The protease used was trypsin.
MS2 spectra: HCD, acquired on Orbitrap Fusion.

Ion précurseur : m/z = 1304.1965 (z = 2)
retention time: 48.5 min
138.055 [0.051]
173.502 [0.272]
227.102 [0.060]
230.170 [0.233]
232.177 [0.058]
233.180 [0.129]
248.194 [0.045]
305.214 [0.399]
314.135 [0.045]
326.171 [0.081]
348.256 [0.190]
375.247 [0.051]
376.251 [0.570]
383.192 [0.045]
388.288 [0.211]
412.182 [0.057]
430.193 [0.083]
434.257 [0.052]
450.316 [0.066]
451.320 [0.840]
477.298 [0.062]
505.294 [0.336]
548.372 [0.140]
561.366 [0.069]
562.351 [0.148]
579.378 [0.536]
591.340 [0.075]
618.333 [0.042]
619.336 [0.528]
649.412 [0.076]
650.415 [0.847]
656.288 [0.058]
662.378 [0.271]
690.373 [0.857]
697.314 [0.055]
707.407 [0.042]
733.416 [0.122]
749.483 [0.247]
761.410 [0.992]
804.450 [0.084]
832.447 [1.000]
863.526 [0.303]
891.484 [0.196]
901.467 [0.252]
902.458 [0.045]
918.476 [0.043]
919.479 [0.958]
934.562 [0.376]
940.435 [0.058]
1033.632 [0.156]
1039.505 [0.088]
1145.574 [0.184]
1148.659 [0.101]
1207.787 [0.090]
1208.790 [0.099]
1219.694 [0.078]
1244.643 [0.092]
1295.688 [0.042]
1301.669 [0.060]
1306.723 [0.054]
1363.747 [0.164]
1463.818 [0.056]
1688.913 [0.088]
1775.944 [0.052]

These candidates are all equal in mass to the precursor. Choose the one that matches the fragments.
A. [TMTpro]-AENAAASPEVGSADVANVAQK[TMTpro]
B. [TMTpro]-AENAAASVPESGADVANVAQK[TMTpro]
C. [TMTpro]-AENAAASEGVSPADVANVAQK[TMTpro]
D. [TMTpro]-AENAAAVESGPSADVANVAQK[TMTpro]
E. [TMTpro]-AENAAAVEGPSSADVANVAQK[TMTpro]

A
A count of matched b and y ions gives 23 for A, 20 for B, 18 for C, 18 for D and 18 for E.

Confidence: high
Assignments:
PE internal: 227.102
whole tag: 305.214
SPE internal: 314.135
PEV internal: 326.171
a1: 348.256
b1: 376.251
PEVG internal: 383.192
y1: 451.320
a2: 477.298
b2: 505.294
y2-H2O: 561.366
y2-NH3: 562.351
y2: 579.378
a3: 591.340
b3: 619.336
y3: 650.415
a4: 662.378
b4: 690.373
a5: 733.416
y4: 749.483
b5: 761.410
a6: 804.450
b6: 832.447
y5: 863.526
a7: 891.484
b7-H2O: 901.467
b7-NH3: 902.458
b7: 919.479
y6: 934.562
y7: 1033.632
b9: 1145.574
y8: 1148.659
y9: 1219.694
b10: 1244.643
parent-NH3++: 1295.688
b11: 1301.669
y10: 1306.723
y11: 1363.747
y14: 1688.913
y15: 1775.944